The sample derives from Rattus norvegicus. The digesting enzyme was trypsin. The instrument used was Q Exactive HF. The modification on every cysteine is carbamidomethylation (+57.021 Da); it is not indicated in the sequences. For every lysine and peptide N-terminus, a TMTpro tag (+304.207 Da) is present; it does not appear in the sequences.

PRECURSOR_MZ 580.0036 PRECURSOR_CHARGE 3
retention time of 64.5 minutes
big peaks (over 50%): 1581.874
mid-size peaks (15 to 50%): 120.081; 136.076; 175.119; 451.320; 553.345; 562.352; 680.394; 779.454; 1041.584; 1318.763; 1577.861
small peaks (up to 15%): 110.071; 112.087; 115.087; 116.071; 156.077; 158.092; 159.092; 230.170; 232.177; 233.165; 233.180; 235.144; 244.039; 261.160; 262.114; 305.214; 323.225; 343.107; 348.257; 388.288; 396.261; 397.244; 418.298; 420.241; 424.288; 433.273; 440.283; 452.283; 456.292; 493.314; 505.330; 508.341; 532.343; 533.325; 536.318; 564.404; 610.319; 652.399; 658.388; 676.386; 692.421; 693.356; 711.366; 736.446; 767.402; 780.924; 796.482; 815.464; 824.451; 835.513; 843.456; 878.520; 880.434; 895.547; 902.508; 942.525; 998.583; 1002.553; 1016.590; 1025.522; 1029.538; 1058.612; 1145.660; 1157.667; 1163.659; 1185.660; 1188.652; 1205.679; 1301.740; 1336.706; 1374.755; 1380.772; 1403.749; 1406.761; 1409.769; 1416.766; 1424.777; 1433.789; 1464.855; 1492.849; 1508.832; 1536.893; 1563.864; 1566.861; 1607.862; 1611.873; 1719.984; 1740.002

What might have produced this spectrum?
DLFYVSRPPLAR (confidence 99%)

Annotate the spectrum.
m/z 112.087: R-NH3 immonium
m/z 120.081: F immonium
m/z 136.076: Y immonium
m/z 158.092: y1-NH3
m/z 175.119: y1
m/z 233.165: int LF-CO
m/z 261.160: int LF
m/z 305.214: intact tag
m/z 420.241: b1
m/z 456.292: y4
m/z 505.330: a2
m/z 533.325: b2
m/z 536.318: y5-NH3
m/z 553.345: y5
m/z 652.399: a3
m/z 680.394: b3
m/z 692.421: y6-NH3
m/z 779.454: y7-NH3
m/z 796.482: y7
m/z 815.464: a4
m/z 843.456: b4
m/z 878.520: y8-NH3
m/z 895.547: y8
m/z 942.525: b5
m/z 1041.584: y9-NH3
m/z 1058.612: y9
m/z 1157.667: a7
m/z 1185.660: b7
m/z 1188.652: y10-NH3
m/z 1205.679: y10
m/z 1301.740: y11-NH3
m/z 1318.763: y11
m/z 1464.855: a10
m/z 1492.849: b10